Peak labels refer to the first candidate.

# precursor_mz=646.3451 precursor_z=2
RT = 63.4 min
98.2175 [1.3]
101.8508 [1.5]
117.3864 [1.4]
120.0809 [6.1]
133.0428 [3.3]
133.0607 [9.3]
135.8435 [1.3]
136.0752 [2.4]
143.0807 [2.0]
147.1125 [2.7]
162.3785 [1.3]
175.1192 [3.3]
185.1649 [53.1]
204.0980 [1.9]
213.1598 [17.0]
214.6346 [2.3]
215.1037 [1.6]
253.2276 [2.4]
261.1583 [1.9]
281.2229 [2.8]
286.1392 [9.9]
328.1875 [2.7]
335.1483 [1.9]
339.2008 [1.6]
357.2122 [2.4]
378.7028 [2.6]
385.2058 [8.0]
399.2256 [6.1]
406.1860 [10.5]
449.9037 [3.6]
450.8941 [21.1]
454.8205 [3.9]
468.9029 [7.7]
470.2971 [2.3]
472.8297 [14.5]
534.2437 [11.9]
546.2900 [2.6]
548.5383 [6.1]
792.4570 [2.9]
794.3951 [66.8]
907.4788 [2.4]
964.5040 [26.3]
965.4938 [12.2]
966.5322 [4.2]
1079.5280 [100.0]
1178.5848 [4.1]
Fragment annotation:
175.1192,y1 +R
335.1483,y2 +C(cam)
406.1860,y3 +A
534.2437,y4 +Q
794.3951,y6 +FL
907.4788,y7 +L
964.5040,y8 +G
1079.5280,y9 +D
1178.5848,y10 +V
213.1598,b2 +LV
328.1875,b3 +D
385.2058,b4 +G
185.1649,a2
357.2122,a4
215.1037,internal VD
261.1583,internal LF
286.1392,internal DGL
120.0809,F immonium
133.0428,C(cam) immonium
Ranking:
1. LVDGLFLQAC(cam)R	near certain
Molecular formula: C57H94N16O16S
Explained intensity: 73%
Observed mass: 1290.676 Da
Residues whose order the peaks leave open: F6-L7

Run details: The analysed material came from Paramecium tetraurelia. The protease here was trypsin. Instrument used: timsTOF Pro 2.